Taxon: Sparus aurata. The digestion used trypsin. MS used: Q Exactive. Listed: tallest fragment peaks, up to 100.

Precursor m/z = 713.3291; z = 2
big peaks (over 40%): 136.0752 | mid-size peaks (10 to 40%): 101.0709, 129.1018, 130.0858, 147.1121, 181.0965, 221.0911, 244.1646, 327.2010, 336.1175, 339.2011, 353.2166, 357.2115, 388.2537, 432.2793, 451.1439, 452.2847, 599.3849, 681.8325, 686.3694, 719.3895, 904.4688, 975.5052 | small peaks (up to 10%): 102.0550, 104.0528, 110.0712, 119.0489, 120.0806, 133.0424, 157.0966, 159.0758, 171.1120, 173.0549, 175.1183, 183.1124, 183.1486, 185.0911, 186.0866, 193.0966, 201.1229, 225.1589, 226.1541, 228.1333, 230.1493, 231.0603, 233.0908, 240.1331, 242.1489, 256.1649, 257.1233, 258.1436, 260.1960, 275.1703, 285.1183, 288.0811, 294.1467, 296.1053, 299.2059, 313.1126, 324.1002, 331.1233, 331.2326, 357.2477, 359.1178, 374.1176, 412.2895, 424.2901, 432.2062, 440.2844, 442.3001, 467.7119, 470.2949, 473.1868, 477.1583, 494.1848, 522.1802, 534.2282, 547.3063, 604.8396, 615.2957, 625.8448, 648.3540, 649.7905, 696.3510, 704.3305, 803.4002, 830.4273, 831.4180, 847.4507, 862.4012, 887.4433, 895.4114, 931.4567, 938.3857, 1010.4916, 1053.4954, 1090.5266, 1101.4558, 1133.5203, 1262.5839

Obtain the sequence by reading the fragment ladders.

With m/z 713.3291 and charge 2+, the precursor has a neutral mass of 1424.644 Da.

The y series goes from the C-terminus, and its starting value is water plus a proton (19.018):
y1 147.1121: +128.0943 = K
y2 260.1960: +113.0839 = L/I
y3 331.2326: +71.0366 = A
y4 432.2793: +101.0467 = T
y5 547.3063: +115.0270 = D
y6 648.3540: +101.0477 = T
y7 719.3895: +71.0355 = A
y8 847.4507: +128.0612 = Q
y9 904.4688: +57.0181 = G
y10 975.5052: +71.0364 = A
y11 1090.5266: +115.0214 = D
y13 1262.5839: +172.0573 = a gap, perhaps D + G
Delta mass, final y ion to intact peptide (MH+): 163.07 = Y

b series, N-terminal end first, starting from the mass of a proton (1.007):
b2 221.0911: +220.0838 = a gap, perhaps G + Y
b3 336.1175: +115.0264 = D
b4 451.1439: +115.0264 = D
b5 522.1802: +71.0363 = A

The complement of y 1262.5839 lies 57.02 from b 221.0911: G

The spectrum matches YGDDAGQATDTALK, whose calculated mass is 1424.642 Da. The mass differences alone cannot distinguish L from I.

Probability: 0.99
Annotation: y1 at 147.1121; y2 at 260.1960; y3 at 331.2326; y4 at 432.2793; y5 at 547.3063; y6 at 648.3540; y7 at 719.3895; y8 at 847.4507; y9 at 904.4688; y10 at 975.5052; y11 at 1090.5266; y13 at 1262.5839; b2 at 221.0911; b3 at 336.1175; b4 at 451.1439; b5 at 522.1802; y1-H2O at 129.1018; y1-NH3 at 130.0858; y8-NH3 at 830.4273; y9-NH3 at 887.4433; a2 at 193.0966; a5 at 494.1848; int AGQ at 257.1233; int GDD at 288.0811; int GDDA at 359.1178; immonium Q at 101.0709; immonium Y at 136.0752